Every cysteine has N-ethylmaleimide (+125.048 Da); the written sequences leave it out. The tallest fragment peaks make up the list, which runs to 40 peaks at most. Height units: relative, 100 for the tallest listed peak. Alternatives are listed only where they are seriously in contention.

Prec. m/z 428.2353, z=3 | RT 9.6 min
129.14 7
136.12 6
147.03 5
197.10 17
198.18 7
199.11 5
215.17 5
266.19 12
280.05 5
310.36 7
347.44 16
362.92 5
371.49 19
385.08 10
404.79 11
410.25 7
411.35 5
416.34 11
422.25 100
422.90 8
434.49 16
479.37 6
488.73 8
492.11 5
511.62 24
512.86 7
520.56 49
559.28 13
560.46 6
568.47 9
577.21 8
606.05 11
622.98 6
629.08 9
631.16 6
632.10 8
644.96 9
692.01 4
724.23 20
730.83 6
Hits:
- APRPHYSVLDK: probable
PTMs: none
Monoisotopic mass: 1281.6830 Da
Precursor error: +0.9 ppm
Intensity explained: 19%
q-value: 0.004
Measured neutral mass: 1281.684 Da
Residues the ladder does not order: P2-H5, Y6-L9
Marked peaks:
ion	m/z
y1-H2O	129.14
imm Y	136.12
y1	147.03
b5^2	280.05
y6^2	362.92
y10^3	404.79
b9^2	511.62
b5	559.28
y6	724.23

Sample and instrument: Proteins were proteolysed with trypsin. Fragmentation: HCD; instrument: Orbitrap Fusion Lumos. Fragments were measured at unit resolution, so match them within 0.5 m/z.